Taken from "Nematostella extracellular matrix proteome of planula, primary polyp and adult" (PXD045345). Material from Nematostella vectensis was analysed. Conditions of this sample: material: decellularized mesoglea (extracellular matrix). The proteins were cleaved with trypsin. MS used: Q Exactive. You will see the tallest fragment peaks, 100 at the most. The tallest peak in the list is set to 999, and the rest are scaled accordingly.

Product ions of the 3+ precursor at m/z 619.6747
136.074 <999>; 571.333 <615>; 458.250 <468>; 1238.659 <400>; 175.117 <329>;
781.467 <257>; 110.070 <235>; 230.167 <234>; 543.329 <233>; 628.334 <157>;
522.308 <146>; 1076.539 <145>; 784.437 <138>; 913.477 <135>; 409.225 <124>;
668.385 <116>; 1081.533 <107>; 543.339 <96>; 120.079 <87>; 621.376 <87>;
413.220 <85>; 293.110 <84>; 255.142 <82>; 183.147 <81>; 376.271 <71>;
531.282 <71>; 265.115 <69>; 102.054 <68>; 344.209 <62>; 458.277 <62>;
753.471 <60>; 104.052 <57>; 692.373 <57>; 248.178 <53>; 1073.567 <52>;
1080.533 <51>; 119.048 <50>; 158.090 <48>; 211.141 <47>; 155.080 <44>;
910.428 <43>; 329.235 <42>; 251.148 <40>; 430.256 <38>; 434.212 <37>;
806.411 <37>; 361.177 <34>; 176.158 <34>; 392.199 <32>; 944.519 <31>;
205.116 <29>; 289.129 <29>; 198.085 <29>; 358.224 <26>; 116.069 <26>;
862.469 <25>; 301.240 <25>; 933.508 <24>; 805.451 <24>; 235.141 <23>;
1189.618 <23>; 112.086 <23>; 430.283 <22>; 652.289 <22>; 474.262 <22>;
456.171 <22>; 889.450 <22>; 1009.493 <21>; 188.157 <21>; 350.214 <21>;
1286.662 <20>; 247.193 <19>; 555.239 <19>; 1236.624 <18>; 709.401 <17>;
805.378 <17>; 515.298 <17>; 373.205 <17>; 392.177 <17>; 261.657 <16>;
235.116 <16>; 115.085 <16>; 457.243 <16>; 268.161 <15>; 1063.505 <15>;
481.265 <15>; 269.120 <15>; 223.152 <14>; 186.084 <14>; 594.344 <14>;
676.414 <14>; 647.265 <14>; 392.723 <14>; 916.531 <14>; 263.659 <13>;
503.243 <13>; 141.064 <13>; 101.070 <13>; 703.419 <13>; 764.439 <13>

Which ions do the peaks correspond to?
immonium E at 102.054, immonium H at 110.070, immonium R-NH3 at 112.086, immonium Y at 136.074, y1-NH3 at 158.090, y1 at 175.117, LP-CO internal at 183.147, y3²⁺ at 205.116, LP internal at 211.141, LH-CO internal at 223.152, whole tag at 230.167, HP internal at 235.116, LH internal at 251.148, y2-NH3 at 255.142, y4²⁺ at 261.657, YE-CO internal at 265.115, YE internal at 293.110, b1 at 344.209, VLH internal at 350.214, EYV internal at 392.177, y3-NH3 at 392.199, y6²⁺ at 392.723, y3 at 409.225, a2 at 430.256, YEY internal at 456.171, y7²⁺ at 457.243, b2 at 458.250, PIYE internal at 503.243, y4 at 522.308, a3 at 543.339, YEYV internal at 555.239, b3 at 571.333, y5 at 621.376, b4 at 668.385, a5 at 753.471, b5-NH3 at 764.439, b5 at 781.467, y6 at 784.437, y7 at 913.477, b7 at 1073.567, y8 at 1076.539, y9 at 1189.618, b8 at 1236.624, y10 at 1286.662

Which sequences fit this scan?
1. (tmt)-NNLPIYEYVLHPR	firm, 99%

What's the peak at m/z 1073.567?
The ion b7 gives the peak at m/z 1073.567; it corresponds to the first 7 residues (NNLPIYE), charge 1+.